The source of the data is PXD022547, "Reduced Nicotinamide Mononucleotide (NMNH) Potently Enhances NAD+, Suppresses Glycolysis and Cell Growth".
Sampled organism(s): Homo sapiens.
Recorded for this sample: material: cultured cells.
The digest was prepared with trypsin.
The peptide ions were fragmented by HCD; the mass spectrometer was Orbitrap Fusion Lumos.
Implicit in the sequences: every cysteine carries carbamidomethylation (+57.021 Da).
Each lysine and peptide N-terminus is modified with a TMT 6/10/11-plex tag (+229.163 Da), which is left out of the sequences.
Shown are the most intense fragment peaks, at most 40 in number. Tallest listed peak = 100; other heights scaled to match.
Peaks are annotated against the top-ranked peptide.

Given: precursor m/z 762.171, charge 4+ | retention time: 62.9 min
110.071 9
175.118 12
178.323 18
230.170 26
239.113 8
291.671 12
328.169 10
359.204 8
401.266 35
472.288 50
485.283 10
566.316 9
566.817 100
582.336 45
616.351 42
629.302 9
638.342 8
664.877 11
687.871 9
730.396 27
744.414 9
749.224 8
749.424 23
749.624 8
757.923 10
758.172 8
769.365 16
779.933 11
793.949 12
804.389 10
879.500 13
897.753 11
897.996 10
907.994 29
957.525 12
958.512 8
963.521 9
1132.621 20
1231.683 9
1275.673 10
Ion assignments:
mz,ion
175.118,y1+
359.204,y3+
472.288,y4+
1275.673,y9+
638.342,y9++
687.871,y10++
744.414,y11++
793.949,y12++
907.994,y14++
957.525,y15++
401.266,b3++
1132.621,b6+
566.817,b6++
1231.683,b7+
616.351,b7++
664.877,b8++
730.396,b9++
779.933,b10++
757.923,parent-NH3++++
328.169,internal-VPM
230.170,intact tag
758.172,parent-NH3++++ 13C
Plausible peptides:
1) VKDSEDVPMVLVGNKCDLPSR	firm, 99%
Modifications: only the fixed ones
Elemental formula: C123[13C]12H228N31[15N]3O40S2
Theoretical neutral mass: 3044.6607 Da
Intensity explained: 66%
From protein: GTPase KRas (KRAS, P01116)
Location: 103-123
Neutral mass: 3044.655 Da
Residues the ladder does not order: V1-D3, S4-D6, G13-D17, P19-S20